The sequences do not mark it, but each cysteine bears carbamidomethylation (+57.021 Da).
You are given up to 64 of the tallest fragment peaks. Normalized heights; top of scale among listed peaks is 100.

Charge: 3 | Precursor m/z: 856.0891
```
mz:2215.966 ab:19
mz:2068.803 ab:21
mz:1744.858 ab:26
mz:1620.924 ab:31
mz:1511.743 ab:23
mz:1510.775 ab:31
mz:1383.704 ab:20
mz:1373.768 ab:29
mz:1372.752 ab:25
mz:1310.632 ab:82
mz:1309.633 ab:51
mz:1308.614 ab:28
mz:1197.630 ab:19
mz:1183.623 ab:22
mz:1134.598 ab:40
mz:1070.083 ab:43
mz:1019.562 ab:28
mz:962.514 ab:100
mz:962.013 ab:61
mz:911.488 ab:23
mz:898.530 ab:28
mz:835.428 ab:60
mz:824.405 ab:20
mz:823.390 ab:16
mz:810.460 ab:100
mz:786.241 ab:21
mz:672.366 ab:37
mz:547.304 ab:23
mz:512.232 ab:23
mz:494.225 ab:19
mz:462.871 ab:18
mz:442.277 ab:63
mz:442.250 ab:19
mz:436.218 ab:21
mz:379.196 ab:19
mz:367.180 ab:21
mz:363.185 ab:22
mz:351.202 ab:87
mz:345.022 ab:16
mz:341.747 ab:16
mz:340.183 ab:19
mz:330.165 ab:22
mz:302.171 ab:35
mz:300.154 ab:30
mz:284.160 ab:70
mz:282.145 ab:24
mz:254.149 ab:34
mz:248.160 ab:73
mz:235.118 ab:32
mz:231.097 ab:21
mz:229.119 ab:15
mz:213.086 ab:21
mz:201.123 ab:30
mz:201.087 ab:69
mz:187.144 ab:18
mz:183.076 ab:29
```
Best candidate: (-17.03)-QPGIGGEVTPHQDATFLYTEPLGR
Estimated probability: 90%
Next best: none close
Formula: C115H172N30O37; Calculated mass: 2565.2500 Da; Precursor mass error: -1.8 ppm; Share of listed intensity explained: 17%; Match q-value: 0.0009; Source protein: Phytanoyl-CoA dioxygenase domain-containing protein 1 (PHYHD1, A0A671W6S3); Protein positions: 160-183; Taxon: Sparus aurata; Observed mass: 2565.245 Da; Order not shown by the fragments: Q1-I4, G6-T9, H11-L17, T19-E20, P21-R24
Peak annotations: 351.202 is a4, 379.196 is b4, 436.218 is b5, 442.277 is y4, 672.366 is y6, 824.405 is y14++, 835.428 is y7, 1744.858 is y15

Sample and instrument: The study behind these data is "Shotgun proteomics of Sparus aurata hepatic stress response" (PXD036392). The sample is from Sparus aurata. Sample conditions: material: liver; trial: hypoxia; time: 48 h. The peptides result from digestion with trypsin. Instrument = Q Exactive.